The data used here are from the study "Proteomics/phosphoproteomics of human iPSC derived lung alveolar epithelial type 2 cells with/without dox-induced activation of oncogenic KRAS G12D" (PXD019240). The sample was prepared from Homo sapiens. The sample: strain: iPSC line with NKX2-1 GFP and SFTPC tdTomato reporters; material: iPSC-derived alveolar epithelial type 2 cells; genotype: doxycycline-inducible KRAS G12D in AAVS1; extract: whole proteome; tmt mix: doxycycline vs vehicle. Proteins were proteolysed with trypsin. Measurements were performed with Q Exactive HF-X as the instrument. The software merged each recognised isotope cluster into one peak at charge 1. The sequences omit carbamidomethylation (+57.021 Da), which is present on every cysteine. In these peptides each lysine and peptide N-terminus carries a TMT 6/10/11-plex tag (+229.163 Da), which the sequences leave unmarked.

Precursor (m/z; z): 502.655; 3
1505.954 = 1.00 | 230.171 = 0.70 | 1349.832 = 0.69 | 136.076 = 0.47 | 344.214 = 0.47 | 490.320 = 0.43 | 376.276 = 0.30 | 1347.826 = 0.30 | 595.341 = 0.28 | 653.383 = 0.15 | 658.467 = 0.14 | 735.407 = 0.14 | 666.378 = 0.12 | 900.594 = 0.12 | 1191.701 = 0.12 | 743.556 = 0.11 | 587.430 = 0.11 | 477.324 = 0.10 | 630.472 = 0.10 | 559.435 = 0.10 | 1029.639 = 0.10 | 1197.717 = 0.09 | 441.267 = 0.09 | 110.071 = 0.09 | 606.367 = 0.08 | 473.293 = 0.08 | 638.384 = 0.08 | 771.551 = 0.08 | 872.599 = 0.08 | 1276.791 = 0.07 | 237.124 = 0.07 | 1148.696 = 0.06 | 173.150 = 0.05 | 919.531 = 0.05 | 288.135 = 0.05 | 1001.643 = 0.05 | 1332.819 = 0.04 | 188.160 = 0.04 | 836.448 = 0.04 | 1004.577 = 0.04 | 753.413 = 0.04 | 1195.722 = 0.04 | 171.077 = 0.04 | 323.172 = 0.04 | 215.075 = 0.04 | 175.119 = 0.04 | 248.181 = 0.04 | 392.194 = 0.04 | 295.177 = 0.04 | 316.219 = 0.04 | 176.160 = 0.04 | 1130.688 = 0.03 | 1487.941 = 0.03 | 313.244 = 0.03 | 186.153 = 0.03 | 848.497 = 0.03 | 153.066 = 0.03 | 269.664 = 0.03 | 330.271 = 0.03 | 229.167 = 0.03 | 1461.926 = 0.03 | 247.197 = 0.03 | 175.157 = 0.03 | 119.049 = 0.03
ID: KALEETK (confidence 99%)
Chemical formula: C59[13C]12H123N12[15N]3O19 | Intensity explained: 43% | Bonds covered: 6 of 6 | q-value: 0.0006 | Neutral mass: 1504.943 Da
Peak labels: p 1505.954, intact tag 230.171, y1 376.276, b2 658.467, y4 735.407, b4 900.594, a3 743.556, b1 587.430, y2 477.324, a2 630.472, a1 559.435, b5 1029.639, y3 606.367, b3 771.551, a4 872.599, y6 919.531, a5 1001.643, y3-NH3²⁺ 295.177, b6 1130.688, y5 848.497